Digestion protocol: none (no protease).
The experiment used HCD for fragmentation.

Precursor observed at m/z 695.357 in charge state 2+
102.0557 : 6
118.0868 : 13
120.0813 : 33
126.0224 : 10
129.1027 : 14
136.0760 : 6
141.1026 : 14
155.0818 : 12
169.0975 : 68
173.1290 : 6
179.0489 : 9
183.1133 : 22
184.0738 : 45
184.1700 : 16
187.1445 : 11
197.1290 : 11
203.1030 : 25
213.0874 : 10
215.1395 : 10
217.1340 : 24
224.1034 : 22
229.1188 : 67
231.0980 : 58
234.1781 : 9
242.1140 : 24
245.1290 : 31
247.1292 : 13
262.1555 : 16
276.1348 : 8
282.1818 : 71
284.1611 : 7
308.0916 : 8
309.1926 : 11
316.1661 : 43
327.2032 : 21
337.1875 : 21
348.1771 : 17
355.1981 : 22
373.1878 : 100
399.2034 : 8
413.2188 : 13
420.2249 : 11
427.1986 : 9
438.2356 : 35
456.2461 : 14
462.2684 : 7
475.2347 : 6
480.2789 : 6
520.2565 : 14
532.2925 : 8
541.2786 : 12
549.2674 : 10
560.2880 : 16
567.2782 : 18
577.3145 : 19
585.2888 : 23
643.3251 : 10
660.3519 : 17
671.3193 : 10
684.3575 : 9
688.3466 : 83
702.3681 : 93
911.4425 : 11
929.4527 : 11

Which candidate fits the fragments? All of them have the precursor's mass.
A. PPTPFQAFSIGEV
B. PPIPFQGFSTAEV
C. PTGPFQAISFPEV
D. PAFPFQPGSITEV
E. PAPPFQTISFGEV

D
A count of matched b and y ions gives 2 for A, 2 for B, 2 for C, 10 for D and 3 for E.

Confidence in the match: secure
Assigned peaks: immonium E = 102.0557 | y1 = 118.0868 | immonium F = 120.0813 | a2 = 141.1026 | b2 = 169.0975 | int PGS-18 = 224.1034 | y2-18 = 229.1188 | int PGS = 242.1140 | y2 = 247.1292 | b3 = 316.1661 | y3 = 348.1771 | int PGSI = 355.1981 | int PFQ = 373.1878 | b4 = 413.2188 | int PGSIT = 456.2461 | int FPFQ = 520.2565 | a5 = 532.2925 | b5 = 560.2880 | int PGSITE = 585.2888 | a6 = 660.3519 | b6-17 = 671.3193 | y7-18 = 684.3575 | b6 = 688.3466 | y7 = 702.3681 | b9-18 = 911.4425 | b9 = 929.4527